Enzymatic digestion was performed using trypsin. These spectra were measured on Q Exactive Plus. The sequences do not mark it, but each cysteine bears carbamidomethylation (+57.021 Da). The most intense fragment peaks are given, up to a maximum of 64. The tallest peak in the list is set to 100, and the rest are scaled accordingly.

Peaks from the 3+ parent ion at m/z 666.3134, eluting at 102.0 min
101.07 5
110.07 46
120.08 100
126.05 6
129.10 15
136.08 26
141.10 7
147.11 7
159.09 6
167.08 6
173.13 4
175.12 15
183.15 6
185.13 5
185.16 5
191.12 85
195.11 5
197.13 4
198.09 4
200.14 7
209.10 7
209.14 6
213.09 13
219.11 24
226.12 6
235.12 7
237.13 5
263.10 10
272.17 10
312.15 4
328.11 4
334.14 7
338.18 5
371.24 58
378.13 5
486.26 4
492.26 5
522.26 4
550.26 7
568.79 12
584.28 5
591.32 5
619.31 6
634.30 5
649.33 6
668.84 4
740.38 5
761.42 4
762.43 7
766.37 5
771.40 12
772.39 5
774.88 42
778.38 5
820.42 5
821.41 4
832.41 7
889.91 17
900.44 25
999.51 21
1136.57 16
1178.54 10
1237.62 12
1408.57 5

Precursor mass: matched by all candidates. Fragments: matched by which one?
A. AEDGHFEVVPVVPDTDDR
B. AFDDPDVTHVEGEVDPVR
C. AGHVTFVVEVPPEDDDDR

B; AFDDPDVTHVEGEVDPVR. Number of matched b and y ions: 1 for A, 16 for B and 1 for C.

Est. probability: 99%
Matched peaks:
mz,ion
175.12,y1
371.24,y3
486.26,y4
771.40,y7
900.44,y8
999.51,y9
1136.57,y10
568.79,y10^2
1237.62,y11
619.31,y11^2
668.84,y12^2
774.88,y14^2
832.41,y15^2
889.91,y16^2
219.11,b2
334.14,b3
235.12,y4-17^2
766.37,y14-17^2
191.12,a2
197.13,PV internal
209.14,HV-28 internal
213.09,DP internal
237.13,HV internal
263.10,FD internal
312.15,PDV internal
328.11,DDP internal
338.18,VTH internal
378.13,FDD internal
550.26,PDVTH internal
649.33,PDVTHV internal
110.07,imm(H)
120.08,imm(F)